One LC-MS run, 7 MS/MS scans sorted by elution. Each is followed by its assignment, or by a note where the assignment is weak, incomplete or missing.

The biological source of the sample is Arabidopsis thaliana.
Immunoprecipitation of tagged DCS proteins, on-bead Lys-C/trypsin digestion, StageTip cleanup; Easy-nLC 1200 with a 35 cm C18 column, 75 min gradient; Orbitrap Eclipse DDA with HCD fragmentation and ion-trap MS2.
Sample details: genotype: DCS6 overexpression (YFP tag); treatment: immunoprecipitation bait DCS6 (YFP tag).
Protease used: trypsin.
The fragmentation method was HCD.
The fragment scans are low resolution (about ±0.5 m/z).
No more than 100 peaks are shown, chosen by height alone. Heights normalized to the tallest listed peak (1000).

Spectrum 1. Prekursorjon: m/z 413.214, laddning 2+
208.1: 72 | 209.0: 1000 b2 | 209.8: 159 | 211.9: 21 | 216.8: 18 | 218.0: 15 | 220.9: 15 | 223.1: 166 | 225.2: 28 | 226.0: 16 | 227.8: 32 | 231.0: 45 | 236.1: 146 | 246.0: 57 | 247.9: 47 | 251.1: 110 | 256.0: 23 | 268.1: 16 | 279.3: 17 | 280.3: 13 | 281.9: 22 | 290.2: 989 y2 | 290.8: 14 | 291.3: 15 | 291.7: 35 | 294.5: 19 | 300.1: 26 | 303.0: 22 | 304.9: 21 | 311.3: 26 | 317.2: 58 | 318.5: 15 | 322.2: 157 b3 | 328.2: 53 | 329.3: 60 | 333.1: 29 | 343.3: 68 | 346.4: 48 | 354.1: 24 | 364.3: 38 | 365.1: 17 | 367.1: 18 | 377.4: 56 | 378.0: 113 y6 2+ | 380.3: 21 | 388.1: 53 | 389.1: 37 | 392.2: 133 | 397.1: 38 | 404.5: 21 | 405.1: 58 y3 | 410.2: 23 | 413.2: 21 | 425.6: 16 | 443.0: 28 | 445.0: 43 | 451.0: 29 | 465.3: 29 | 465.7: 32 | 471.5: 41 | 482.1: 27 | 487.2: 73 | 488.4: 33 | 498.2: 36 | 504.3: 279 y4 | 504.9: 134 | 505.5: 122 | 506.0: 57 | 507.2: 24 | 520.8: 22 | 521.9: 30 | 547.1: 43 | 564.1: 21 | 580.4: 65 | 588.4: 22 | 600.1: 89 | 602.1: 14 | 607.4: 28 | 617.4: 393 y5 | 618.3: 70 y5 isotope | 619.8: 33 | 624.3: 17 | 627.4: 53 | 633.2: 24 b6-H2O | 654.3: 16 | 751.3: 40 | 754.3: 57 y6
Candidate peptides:
  AHIVDDR: highly likely

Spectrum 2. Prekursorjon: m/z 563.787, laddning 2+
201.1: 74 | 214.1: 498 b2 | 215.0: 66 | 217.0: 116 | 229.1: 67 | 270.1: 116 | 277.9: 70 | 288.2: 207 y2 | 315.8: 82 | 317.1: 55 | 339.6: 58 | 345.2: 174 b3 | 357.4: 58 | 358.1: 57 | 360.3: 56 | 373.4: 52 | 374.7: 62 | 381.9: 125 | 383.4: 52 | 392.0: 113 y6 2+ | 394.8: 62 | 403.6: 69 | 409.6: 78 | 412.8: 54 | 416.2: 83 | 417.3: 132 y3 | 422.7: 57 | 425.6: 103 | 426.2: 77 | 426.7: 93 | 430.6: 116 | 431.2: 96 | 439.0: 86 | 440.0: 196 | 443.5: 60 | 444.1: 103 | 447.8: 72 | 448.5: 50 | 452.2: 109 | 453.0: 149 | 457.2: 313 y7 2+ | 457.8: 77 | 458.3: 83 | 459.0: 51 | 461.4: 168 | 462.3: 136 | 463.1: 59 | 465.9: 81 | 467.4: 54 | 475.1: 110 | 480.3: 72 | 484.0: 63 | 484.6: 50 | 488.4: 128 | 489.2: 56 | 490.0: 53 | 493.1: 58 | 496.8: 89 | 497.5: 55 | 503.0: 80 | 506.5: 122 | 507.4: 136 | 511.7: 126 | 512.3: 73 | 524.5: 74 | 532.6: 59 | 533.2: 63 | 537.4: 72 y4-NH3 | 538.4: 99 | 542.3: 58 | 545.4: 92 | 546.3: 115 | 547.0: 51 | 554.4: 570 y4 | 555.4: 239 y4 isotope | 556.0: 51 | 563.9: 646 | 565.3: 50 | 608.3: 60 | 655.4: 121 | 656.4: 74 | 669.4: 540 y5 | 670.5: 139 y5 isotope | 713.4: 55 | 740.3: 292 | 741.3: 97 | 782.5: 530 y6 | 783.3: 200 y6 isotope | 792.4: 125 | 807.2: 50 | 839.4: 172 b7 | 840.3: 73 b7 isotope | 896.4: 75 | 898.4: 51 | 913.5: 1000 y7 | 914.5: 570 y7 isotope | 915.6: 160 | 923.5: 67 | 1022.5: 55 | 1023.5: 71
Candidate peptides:
  NVMIDHELR: almost certain

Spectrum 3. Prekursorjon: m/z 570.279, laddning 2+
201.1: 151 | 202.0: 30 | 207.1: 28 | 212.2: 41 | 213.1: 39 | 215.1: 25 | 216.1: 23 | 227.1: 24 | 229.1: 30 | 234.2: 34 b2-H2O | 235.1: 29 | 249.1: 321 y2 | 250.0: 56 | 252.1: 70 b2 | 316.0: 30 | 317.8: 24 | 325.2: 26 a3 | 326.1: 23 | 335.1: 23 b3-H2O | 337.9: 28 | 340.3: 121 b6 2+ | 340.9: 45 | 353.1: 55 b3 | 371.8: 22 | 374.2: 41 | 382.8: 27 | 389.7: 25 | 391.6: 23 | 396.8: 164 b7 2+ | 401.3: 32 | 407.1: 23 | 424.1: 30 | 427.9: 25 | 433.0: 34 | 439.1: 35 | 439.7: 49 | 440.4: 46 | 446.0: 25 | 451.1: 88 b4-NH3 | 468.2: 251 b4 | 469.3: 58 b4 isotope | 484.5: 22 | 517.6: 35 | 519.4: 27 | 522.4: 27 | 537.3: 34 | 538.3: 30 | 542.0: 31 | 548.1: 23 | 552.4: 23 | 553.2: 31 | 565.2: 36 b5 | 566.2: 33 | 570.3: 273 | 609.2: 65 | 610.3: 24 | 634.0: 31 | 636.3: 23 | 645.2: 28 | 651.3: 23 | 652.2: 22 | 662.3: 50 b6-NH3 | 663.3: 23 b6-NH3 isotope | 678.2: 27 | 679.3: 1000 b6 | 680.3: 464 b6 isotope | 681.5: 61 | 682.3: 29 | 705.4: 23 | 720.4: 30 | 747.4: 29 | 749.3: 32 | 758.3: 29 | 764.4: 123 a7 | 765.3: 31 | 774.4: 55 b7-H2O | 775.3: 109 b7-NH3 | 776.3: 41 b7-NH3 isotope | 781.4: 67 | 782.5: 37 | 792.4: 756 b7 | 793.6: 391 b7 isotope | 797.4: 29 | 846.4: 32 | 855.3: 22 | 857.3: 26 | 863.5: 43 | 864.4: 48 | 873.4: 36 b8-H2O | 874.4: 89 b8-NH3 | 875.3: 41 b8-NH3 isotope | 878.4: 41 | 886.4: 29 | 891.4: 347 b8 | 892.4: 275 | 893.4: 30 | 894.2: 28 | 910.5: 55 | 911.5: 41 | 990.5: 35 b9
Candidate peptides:
  NHTDPNIVVM: almost certain

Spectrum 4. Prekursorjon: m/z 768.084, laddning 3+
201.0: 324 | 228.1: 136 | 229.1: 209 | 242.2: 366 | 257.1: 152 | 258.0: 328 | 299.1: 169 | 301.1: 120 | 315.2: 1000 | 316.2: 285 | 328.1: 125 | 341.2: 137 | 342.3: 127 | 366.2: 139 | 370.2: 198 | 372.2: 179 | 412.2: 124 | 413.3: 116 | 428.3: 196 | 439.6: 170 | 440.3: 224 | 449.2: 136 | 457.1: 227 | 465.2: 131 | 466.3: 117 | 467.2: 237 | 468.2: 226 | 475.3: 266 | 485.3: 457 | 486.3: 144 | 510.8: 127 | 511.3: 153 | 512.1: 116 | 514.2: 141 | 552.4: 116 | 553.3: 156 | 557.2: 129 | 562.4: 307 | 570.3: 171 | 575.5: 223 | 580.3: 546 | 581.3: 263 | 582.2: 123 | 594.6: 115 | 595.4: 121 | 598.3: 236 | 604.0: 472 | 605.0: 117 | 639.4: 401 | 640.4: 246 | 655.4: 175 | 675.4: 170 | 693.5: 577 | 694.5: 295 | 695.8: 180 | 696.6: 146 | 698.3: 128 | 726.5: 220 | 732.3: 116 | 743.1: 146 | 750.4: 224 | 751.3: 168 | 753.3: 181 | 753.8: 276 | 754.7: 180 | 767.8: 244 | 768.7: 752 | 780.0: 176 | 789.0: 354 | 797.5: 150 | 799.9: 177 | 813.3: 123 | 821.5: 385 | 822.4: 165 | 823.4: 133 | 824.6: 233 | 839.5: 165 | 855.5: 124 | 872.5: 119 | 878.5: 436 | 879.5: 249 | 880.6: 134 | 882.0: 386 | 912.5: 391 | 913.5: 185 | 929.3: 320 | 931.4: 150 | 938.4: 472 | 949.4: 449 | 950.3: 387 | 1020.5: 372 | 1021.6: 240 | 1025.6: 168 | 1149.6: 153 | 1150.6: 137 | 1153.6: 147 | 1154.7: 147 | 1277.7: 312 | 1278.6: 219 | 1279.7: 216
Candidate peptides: not identified

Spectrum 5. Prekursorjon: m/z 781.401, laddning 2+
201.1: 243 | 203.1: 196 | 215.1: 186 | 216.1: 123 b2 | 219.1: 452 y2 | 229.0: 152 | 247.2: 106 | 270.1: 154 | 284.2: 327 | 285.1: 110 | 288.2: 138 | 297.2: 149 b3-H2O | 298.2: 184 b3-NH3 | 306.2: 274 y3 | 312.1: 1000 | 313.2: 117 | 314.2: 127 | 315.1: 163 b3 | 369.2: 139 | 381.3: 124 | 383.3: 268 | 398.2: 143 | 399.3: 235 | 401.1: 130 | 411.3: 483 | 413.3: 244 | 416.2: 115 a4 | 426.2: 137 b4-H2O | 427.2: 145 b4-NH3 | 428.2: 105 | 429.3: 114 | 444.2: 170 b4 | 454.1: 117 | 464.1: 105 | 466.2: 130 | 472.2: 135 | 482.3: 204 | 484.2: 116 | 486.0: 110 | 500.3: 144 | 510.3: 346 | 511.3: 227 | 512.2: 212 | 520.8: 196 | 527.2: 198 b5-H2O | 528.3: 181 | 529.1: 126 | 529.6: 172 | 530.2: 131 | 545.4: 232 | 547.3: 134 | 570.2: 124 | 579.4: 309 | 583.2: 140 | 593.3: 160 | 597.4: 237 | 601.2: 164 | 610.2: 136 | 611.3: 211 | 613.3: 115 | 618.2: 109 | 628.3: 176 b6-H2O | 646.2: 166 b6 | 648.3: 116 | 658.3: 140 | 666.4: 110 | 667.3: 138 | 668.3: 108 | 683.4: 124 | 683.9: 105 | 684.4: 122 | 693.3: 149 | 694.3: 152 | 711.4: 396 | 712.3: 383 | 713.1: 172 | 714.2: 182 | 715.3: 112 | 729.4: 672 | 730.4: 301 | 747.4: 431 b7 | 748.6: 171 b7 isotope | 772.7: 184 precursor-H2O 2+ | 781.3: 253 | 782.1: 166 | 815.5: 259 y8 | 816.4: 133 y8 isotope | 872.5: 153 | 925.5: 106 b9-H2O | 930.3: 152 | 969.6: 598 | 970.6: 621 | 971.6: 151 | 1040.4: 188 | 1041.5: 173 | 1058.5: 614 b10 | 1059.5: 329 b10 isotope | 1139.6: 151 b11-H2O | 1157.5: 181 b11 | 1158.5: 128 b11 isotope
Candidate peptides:
  QSVETTTPVDVVSSL: almost certain

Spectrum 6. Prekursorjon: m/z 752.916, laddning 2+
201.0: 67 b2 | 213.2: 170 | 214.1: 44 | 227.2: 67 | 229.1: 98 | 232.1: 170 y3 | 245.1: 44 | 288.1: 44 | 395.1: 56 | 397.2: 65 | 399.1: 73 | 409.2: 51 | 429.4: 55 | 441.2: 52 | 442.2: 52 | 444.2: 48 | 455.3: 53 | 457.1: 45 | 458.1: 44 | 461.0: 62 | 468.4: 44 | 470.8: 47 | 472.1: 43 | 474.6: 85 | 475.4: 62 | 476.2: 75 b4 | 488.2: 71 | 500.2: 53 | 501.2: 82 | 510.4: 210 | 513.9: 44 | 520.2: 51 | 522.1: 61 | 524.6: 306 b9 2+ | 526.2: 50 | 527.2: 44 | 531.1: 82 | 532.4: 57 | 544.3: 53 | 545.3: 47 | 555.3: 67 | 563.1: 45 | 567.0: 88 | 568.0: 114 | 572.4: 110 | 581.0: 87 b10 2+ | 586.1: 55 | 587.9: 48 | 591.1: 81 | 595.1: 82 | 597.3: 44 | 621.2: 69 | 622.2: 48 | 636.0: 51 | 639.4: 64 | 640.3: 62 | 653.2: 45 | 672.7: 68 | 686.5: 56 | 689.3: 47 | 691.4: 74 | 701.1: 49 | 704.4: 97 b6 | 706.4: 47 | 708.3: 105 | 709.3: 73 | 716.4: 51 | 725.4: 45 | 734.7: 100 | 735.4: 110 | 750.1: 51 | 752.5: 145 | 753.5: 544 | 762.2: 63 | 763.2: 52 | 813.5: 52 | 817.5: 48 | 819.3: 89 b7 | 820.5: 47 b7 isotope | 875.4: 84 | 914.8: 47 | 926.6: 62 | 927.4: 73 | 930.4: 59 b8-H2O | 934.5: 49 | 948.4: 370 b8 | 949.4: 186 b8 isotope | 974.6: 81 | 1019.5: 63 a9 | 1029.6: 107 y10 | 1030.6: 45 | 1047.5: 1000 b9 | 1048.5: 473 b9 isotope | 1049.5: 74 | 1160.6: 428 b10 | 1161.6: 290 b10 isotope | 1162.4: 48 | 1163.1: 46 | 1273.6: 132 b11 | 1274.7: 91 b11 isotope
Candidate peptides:
  LSFKDIDEVILVGG: almost certain

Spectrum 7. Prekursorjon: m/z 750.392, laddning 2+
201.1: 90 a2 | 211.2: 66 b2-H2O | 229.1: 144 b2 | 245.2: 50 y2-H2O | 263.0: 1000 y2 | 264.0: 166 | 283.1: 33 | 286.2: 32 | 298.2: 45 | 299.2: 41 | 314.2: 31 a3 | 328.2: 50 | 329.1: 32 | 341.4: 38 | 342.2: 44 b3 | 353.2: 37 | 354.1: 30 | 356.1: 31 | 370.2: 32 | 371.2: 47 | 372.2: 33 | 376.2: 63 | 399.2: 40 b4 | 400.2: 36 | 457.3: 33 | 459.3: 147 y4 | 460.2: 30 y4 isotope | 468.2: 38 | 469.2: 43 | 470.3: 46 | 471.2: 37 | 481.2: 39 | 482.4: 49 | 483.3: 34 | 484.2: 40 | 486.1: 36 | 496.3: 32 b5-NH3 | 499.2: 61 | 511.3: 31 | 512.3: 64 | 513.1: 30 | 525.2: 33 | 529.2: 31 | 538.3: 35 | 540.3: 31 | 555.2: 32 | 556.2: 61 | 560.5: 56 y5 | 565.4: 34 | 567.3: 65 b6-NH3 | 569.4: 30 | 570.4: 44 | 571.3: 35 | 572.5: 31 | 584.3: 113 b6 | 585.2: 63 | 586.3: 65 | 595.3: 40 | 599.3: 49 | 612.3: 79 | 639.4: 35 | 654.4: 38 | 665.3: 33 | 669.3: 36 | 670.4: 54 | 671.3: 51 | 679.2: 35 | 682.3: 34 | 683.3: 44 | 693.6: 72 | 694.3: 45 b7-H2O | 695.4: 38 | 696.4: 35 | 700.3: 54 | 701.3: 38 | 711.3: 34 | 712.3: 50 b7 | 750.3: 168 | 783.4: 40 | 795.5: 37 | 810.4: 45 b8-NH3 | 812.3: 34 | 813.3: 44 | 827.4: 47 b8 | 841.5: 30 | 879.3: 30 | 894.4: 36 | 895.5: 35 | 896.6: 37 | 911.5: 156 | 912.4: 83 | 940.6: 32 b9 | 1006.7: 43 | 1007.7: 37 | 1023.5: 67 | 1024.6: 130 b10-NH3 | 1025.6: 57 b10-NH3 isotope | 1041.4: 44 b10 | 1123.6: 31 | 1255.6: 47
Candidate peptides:
  DLIGNAQDITPVML: almost certain